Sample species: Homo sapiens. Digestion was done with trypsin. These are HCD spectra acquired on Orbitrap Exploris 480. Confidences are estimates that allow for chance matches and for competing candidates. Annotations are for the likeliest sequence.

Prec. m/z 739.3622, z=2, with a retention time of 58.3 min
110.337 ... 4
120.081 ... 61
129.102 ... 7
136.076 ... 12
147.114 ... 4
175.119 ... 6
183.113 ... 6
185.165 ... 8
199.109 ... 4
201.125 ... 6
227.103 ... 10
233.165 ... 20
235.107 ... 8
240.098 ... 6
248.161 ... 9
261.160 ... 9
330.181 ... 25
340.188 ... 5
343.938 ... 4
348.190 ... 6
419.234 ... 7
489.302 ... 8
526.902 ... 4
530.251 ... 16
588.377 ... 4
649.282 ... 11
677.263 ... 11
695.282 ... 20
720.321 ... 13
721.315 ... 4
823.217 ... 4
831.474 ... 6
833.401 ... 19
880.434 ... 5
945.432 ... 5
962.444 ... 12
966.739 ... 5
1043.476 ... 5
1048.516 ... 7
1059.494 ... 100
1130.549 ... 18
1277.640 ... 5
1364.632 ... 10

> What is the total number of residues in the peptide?
13 amino acid residues.

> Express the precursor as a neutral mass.
The value is 1476.710 Da, the product of (m/z − 1.00728) and 2.

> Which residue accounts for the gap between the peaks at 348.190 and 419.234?
The residue matching the gap of 71.044 is alanine (A), residue mass 71.037.

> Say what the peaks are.
120.08 (immonium F) | 175.12 (y1) | 183.11 (b2-H2O) | 199.11 (int PE-CO) | 201.13 (b2) | 227.10 (int PE) | 235.11 (int SF) | 330.18 (b3-H2O) | 340.19 (int PEI) | 348.19 (b3) | 419.23 (b4) | 530.25 (y9^2+) | 649.28 (y5) | 720.32 (y6) | 833.40 (y7) | 945.43 (y8-NH3) | 962.44 (y8) | 1059.49 (y9) | 1130.55 (y10) | 1364.63 (y12)

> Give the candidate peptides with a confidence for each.
#1 ISFAPEIASEEER (0.99)

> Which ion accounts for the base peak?
The annotation at m/z 1059.494 is y9, which stands for the last 9 residues (PEIASEEER), charge 1+.

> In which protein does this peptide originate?
Ribosyldihydronicotinamide dehydrogenase [quinone] (NQO2, P16083), residues 189 to 201.

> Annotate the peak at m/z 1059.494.
The peak at m/z 1059.494 comes from y9, that is, the last 9 residues (PEIASEEER), charge 1+.